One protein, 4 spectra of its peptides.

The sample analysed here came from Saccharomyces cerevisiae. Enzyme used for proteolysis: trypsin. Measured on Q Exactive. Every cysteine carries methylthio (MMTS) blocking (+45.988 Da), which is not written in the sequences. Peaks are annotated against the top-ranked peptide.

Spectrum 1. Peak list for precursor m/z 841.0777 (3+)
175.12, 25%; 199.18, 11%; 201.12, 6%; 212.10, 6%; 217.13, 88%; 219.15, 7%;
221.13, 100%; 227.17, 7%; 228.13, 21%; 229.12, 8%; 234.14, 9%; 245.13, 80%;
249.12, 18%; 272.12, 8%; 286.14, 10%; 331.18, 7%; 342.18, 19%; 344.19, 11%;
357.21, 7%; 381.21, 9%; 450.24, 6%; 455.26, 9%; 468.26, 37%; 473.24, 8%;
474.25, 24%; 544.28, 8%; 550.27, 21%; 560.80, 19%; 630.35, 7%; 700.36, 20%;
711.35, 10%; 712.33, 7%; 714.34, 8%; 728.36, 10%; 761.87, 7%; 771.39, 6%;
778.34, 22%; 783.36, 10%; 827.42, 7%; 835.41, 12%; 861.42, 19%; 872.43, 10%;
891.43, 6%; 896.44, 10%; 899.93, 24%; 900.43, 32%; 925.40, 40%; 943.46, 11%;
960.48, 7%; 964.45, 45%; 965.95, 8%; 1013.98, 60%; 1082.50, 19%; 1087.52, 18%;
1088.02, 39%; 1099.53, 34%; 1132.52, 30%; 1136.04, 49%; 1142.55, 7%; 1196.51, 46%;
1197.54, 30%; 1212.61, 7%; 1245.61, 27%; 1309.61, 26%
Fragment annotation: y(2) (234.14) | y(3) (381.21) | y(4) (544.28) | y(6) (778.34) | y(7) (925.40) | y(10) (1196.51) | y(11) (1309.61) | b(2) (228.13) | b(3) (342.18) | b(4) (455.26) | b(7) (728.36) | b(8) (827.42) | b(11) (1099.53) | b(12) (1212.61) | y(6)-CH4SO (714.34) | y(7)-CH4SO (861.42) | y(8)-CH4SO (960.48) | y(10)-CH4SO (1132.52) | y(11)-CH4SO (1245.61) | b(9)-H2O (896.44) | b(11)-NH3 (1082.50) | a(7) (700.36) | p-NH3^3 (835.41) | int GDV (272.12) | int LGD (286.14)
Call: LNNLTGDVSNAILGDVFSM[+15.9949]YFSK
Confidence: 0.99

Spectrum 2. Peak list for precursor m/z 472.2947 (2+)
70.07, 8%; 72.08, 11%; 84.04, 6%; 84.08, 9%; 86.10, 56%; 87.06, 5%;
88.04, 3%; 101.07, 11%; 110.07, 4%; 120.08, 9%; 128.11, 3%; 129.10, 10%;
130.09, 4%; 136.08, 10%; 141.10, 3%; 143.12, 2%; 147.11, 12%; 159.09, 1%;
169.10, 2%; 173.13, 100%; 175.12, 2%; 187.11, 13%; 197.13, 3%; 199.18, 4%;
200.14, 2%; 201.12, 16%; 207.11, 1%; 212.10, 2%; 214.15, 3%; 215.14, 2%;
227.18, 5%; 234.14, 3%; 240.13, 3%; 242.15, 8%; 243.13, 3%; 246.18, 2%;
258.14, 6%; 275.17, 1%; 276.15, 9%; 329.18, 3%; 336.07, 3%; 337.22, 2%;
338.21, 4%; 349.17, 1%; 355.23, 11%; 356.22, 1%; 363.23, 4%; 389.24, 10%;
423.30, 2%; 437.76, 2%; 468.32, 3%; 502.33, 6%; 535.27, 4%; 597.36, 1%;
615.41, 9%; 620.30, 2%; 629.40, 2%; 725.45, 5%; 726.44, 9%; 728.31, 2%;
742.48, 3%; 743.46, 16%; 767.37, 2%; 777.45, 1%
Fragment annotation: y(1) (147.11) | y(2) (276.15) | y(3) (389.24) | y(4) (502.33) | y(5) (615.41) | y(6) (743.46) | b(2) (201.12) | b(3) (329.18) | y(1)-H2O (129.10) | y(1)-NH3 (130.09) | y(2)-H2O (258.14) | y(6)-H2O (725.45) | y(6)-NH3 (726.44) | y(6)-H2O^2 (363.23) | a(2) (173.13) | int LL-CO (199.18) | int IQ-CO (214.15) | int IE-CO (215.14) | int LL (227.18) | int IQ (242.15) | int IE (243.13) | int IQL (355.23) | int IQLL (468.32) | immonium E-H2O (84.04) | immonium K-NH3 (84.08) | immonium L/I (86.10) | immonium Q (101.07)
Call: SIQLLIEK
Confidence: 0.99

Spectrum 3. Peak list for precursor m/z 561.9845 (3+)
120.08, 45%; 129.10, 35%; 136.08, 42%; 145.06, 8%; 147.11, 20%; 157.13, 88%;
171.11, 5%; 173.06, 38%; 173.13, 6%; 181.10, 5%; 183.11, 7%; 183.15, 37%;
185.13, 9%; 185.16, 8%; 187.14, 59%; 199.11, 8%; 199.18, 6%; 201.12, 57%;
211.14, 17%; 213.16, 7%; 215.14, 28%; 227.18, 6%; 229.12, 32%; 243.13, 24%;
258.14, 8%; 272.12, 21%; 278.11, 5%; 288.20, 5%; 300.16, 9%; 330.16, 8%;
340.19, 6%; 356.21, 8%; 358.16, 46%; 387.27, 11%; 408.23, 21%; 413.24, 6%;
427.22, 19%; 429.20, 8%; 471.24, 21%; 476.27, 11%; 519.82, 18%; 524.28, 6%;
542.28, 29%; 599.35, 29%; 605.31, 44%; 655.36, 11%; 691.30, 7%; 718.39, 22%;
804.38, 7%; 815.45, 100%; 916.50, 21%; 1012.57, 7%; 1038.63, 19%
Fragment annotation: y(1) (147.11) | y(4) (476.27) | y(5) (605.31) | y(6) (718.39) | y(7) (815.45) | y(7)^2 (408.23) | y(8) (916.50) | b(2) (185.13) | b(3) (300.16) | b(4) (413.24) | b(5) (542.28) | b(6) (655.36) | y(1)-H2O (129.10) | y(2)-H2O (258.14) | b(5)-H2O (524.28) | a(2) (157.13) | int IES (330.16) | int PIE (340.19) | int DIE (358.16) | int PIES (427.22) | int IDIE (471.24)
Call: AIDIELLTPIESLEK
Confidence: 0.99

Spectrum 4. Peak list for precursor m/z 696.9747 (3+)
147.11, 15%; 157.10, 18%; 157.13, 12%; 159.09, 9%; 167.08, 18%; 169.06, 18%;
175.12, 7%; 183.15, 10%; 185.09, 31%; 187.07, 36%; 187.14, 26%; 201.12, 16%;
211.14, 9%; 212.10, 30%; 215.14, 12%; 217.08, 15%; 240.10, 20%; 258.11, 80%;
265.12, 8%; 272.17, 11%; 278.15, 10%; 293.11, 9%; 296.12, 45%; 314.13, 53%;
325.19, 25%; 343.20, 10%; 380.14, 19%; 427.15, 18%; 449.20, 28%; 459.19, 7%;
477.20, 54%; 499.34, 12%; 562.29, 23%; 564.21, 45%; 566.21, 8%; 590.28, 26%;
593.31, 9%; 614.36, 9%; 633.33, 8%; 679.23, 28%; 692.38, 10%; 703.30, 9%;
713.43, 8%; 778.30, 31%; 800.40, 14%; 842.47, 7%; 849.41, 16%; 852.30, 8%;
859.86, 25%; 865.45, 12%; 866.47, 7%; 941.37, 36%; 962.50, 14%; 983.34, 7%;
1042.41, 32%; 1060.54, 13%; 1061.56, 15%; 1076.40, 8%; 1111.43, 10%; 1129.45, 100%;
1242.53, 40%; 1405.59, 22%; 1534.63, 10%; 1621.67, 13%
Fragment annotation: y(1) (147.11) | y(2) (278.15) | y(3) (427.15) | y(4) (564.21) | y(5) (679.23) | y(6) (778.30) | y(7) (941.37) | y(8) (1042.41) | y(9) (1129.45) | y(10) (1242.53) | y(11) (1405.59) | y(11)^2 (703.30) | y(12) (1534.63) | y(13) (1621.67) | y(14)^2 (859.86) | b(2) (187.07) | b(3) (258.11) | y(9)-H2O (1111.43) | b(2)-H2O (169.06) | b(3)-H2O (240.10) | int PS-CO (157.10) | int PS-H2O (167.08) | int LP-CO (183.15) | int PS (185.09) | int LS (201.12) | int LP (211.14) | int SE (217.08) | int TY (265.12) | int EY (293.11) | int PSE-H2O (296.12) | int PSE (314.13) | int SEY (380.14) | int PSEY (477.20) | int PSEYL (590.28)
Call: EGALPSEYLSTYVDHCMK
Confidence: 0.99

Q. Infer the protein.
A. Cullin-3 (CUL3, P53202).

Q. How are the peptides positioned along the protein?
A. AIDIELLTPIESLEK (214-228), LNNLTGDVSNAILGDVFSMYFSK (357-379), EGALPSEYLSTYVDHCMK (380-397), SIQLLIEK (720-727).

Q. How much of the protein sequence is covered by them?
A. 9% coverage, from 64 of 744 residues.